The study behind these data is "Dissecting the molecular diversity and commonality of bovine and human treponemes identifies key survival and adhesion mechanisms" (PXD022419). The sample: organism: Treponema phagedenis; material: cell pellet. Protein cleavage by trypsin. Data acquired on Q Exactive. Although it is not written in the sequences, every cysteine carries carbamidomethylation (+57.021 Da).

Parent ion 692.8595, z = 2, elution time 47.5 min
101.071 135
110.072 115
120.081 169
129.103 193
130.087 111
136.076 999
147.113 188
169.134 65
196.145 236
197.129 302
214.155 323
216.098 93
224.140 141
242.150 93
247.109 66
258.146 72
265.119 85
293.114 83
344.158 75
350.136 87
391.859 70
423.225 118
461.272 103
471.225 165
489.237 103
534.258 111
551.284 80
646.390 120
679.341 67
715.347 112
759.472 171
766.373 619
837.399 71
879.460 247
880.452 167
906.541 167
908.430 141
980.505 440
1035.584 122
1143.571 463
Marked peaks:
ion	m/z
a1	101.07
immonium F	120.08
y1-H2O	129.10
y1-NH3	130.09
immonium Y	136.08
y1	147.11
a2	214.16
int. SQ	216.10
b2-H2O	224.14
b2	242.15
int. YT-H2O	247.11
y2-H2O	258.15
int. YT	265.12
int. SQQ	344.16
y3	423.23
b4-NH3	489.24
y4-NH3	534.26
y4	551.28
y5	679.34
y6	766.37
y7	879.46
y8	980.51
y9	1143.57
Peptide: QLYTLSQQFEK (very high, 99%)
Modifications: none | Molecular formula: C63H97N15O20 | Explained intensity: 68% | Observed mass: 1383.704 Da